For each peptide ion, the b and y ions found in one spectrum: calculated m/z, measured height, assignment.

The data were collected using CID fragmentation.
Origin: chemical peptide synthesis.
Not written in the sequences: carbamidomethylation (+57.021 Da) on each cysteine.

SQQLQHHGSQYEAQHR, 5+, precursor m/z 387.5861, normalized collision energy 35
Mz 175.1190, h 46, ion y1
Mz 216.0979, h 186, ion b2
Mz 256.1404, h 186, ion y4++
Mz 268.4647, h 93, ion y6+++
Mz 312.1779, h 395, ion y2
Mz 320.6617, h 139, ion y5++
Mz 335.1617, h 186, ion b9+++
Mz 340.1616, h 23, ion y8+++
Mz 344.1565, h 46, ion b3
Mz 359.1687, h 116, ion y9+++
Mz 377.8478, h 813, ion b10+++
Mz 402.1934, h 534, ion y6++
Mz 404.8550, h 46, ion y10+++
Mz 430.2121, h 743, ion b7++
Mz 440.2365, h 116, ion y3
Mz 450.5413, h 465, ion y11+++
Mz 457.2405, h 93, ion b4
Mz 458.7228, h 999, ion b8++
Mz 466.2227, h 139, ion y7++
Mz 475.2165, h 116, ion b12+++
Mz 493.2275, h 93, ion y12+++
Mz 498.8955, h 46, ion b13+++
Mz 502.2389, h 93, ion b9++
Mz 511.2736, h 186, ion y4
Mz 530.9222, h 46, ion y13+++
Mz 538.2494, h 46, ion y9++
Mz 566.2681, h 256, ion b10++
Mz 640.3162, h 23, ion y5
Mz 647.7998, h 116, ion b11++
Mz 712.3211, h 46, ion b12++

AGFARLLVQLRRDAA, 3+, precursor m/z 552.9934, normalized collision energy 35
Mz 276.1343, h 154, ion b3
Mz 347.1714, h 77, ion b4
Mz 351.2063, h 615, ion y6++
Mz 365.2239, h 77, ion b7++
Mz 415.2356, h 154, ion y7++
Mz 432.2201, h 231, ion y4
Mz 464.7698, h 231, ion y8++
Mz 478.7874, h 154, ion b9++
Mz 503.2725, h 384, ion b5
Mz 521.3118, h 307, ion y9++
Mz 535.3295, h 999, ion b10++
Mz 577.8538, h 692, ion y10++
Mz 613.3800, h 231, ion b11++
Mz 616.3566, h 231, ion b6
Mz 655.9044, h 692, ion y11++
Mz 691.4306, h 154, ion b12++
Mz 701.4053, h 154, ion y6
Mz 729.4406, h 538, ion b7
Mz 748.9440, h 307, ion b13++
Mz 764.9572, h 154, ion y13++
Mz 784.4626, h 922, ion b14++
Mz 828.5090, h 384, ion b8
Mz 829.4639, h 154, ion y7
Mz 956.5676, h 77, ion b9

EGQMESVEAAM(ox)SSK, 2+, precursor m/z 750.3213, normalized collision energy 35
Mz 234.1448, h 30, ion y2
Mz 315.1299, h 90, ion b3
Mz 321.1768, h 160, ion y3
Mz 370.1682, h 50, ion y7++
Mz 446.1704, h 80, ion b4
Mz 463.2184, h 50, ion y9++
Mz 468.2122, h 340, ion y4
Mz 539.2494, h 470, ion y5
Mz 575.2130, h 160, ion b5
Mz 593.2599, h 60, ion y11++
Mz 610.2865, h 529, ion y6
Mz 657.2892, h 100, ion y12++
Mz 662.2450, h 30, ion b6
Mz 685.8000, h 60, ion y13++
Mz 739.3291, h 929, ion y7
Mz 761.3134, h 40, ion b7
Mz 838.3975, h 320, ion y8
Mz 890.3560, h 110, ion b8
Mz 925.4295, h 999, ion y9
Mz 961.3931, h 100, ion b9
Mz 1032.4303, h 80, ion b10
Mz 1054.4722, h 480, ion y10
Mz 1179.4657, h 90, ion b11
Mz 1185.5126, h 210, ion y11
Mz 1266.4977, h 20, ion b12
Mz 1353.5297, h 10, ion b13

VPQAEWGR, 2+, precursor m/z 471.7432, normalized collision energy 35
Mz 197.1284, h 30, ion b2
Mz 232.1404, h 40, ion y2
Mz 325.1870, h 20, ion b3
Mz 373.6826, h 30, ion y6++
Mz 396.2242, h 20, ion b4
Mz 418.2197, h 60, ion y3
Mz 422.2090, h 999, ion y7++
Mz 525.2667, h 20, ion b5
Mz 547.2623, h 40, ion y4
Mz 618.2994, h 120, ion y5
Mz 746.3580, h 140, ion y6
Mz 843.4108, h 30, ion y7

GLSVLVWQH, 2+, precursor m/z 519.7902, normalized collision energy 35
Mz 156.0768, h 10, ion y1
Mz 171.1128, h 40, ion b2
Mz 258.1448, h 60, ion b3
Mz 284.1353, h 40, ion y2
Mz 341.6872, h 10, ion y5++
Mz 357.2133, h 90, ion b4
Mz 391.2214, h 20, ion y6++
Mz 434.7374, h 160, ion y7++
Mz 470.2973, h 929, ion b5
Mz 491.2794, h 40, ion y8++
Mz 569.2831, h 999, ion y4
Mz 682.3671, h 579, ion y5
Mz 755.4450, h 60, ion b7
Mz 781.4355, h 110, ion y6
Mz 868.4676, h 200, ion y7
Mz 883.5036, h 40, ion b8

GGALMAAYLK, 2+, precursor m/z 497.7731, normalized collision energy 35
Mz 147.1128, h 30, ion y1
Mz 186.0873, h 130, ion b3
Mz 260.1969, h 110, ion y2
Mz 299.1714, h 280, ion b4
Mz 348.6911, h 20, ion y6++
Mz 405.2331, h 90, ion y7++
Mz 423.2602, h 250, ion y3
Mz 430.2119, h 420, ion b5
Mz 440.7517, h 90, ion y8++
Mz 469.2624, h 40, ion y9++
Mz 565.3344, h 699, ion y5
Mz 572.2861, h 220, ion b7
Mz 696.3749, h 999, ion y6
Mz 735.3494, h 100, ion b8
Mz 809.4590, h 190, ion y7
Mz 848.4335, h 190, ion b9
Mz 880.4961, h 20, ion y8

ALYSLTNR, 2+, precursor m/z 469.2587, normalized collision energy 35
Mz 175.1190, h 20, ion y1
Mz 185.1284, h 220, ion b2
Mz 289.1619, h 80, ion y2
Mz 348.1918, h 180, ion b3
Mz 377.1981, h 659, ion y6++
Mz 390.2096, h 500, ion y3
Mz 433.7402, h 30, ion y7++
Mz 435.2238, h 100, ion b4
Mz 503.2936, h 180, ion y4
Mz 548.3079, h 180, ion b5
Mz 590.3256, h 470, ion y5
Mz 649.3555, h 60, ion b6
Mz 753.3890, h 999, ion y6